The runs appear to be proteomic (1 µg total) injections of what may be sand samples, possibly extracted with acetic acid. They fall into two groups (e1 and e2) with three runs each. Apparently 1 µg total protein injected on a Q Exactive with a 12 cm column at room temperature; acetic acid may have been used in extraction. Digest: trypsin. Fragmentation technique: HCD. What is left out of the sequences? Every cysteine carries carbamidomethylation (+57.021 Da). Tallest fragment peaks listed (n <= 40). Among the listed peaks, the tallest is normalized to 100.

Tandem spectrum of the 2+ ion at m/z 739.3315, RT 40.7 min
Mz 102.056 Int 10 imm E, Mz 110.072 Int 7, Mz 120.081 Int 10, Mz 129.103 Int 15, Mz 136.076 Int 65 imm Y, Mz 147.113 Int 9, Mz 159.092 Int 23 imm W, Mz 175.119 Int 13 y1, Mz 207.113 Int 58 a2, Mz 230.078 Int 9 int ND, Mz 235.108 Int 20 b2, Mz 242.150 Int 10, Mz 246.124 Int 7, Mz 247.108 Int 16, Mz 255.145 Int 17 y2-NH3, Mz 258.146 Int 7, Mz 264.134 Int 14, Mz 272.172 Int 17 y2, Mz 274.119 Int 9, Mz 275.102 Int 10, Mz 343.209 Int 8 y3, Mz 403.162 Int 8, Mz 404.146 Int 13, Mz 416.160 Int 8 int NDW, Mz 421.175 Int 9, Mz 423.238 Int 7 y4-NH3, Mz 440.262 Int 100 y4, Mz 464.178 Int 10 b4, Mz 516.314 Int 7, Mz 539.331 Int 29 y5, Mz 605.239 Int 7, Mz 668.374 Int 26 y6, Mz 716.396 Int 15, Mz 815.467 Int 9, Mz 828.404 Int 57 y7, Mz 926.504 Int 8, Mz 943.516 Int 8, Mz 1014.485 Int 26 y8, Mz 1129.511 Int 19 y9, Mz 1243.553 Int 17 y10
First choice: AYNDWCEVPAPR
P(correct): 0.99
Alternative assignments: nothing close
Mods: only the fixed ones
Formula: C65H92N18O20S
Error: +1.9 ppm
Explained intensity: 73%
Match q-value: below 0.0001
Neutral mass: 1476.648 Da
Another precursor seems to contribute: QYEIQVAELQQK/2 at m/z 738.89, with 147.113 is y1 | 421.175 is b3 | 516.314 is y4 | 716.396 is y6 | 815.467 is y7 | 943.516 is y8